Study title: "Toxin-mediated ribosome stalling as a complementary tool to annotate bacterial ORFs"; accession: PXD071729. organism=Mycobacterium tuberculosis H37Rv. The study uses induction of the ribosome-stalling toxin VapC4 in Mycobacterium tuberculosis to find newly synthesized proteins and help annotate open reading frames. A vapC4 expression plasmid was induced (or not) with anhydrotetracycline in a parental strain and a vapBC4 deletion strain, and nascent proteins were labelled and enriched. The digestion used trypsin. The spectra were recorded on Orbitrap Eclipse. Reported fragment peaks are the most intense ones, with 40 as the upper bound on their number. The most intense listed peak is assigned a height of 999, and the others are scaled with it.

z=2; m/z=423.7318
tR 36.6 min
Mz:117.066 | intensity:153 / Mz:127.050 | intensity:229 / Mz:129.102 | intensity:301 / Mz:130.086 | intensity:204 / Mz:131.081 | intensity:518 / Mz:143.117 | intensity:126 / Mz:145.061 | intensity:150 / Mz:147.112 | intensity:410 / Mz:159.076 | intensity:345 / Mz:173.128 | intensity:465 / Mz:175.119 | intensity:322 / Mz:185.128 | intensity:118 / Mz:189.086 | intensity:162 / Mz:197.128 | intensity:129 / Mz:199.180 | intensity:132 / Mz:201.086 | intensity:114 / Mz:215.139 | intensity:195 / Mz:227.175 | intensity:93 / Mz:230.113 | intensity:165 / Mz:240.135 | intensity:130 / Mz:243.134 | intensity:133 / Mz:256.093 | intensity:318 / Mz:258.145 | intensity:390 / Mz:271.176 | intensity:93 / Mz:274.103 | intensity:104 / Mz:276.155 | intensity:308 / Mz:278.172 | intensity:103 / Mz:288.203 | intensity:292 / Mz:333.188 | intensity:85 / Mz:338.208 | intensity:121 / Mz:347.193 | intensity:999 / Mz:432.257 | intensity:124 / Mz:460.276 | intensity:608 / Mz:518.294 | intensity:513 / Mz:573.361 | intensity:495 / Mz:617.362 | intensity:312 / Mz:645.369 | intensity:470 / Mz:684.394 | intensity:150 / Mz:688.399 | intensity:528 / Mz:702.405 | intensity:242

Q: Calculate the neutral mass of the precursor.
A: The value is 845.449 Da, the product of (m/z − 1.00728) and 2.

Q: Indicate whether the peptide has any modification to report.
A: No, there is none to report.

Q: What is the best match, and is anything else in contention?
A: {"GSELIAEK": 0.99}

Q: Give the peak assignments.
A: {"y1": 147.112, "y2": 276.155, "y3": 347.193, "y4": 460.276, "y5": 573.361, "y6": 702.405, "b2": 145.061, "b3": 274.103, "y1-18": 129.102, "y1-17": 130.086, "y2-18": 258.145, "y6-18": 684.394, "b2-18": 127.050, "b3-18": 256.093, "a2": 117.066, "int(IA)": 185.128, "int(LI-28)": 199.180, "int(AE)": 201.086, "int(EL-28)": 215.139, "int(LI)": 227.175, "int(EL)": 243.134}

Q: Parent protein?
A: Steroid 3-ketoacyl-CoA thiolase FadA6 (fadA6, I6XHJ3), residues 181 to 188.

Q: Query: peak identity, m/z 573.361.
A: The ion observed at m/z 573.361 is y5. It represents the last 5 residues (LIAEK), charge 1+.

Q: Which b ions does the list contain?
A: b2 and b3.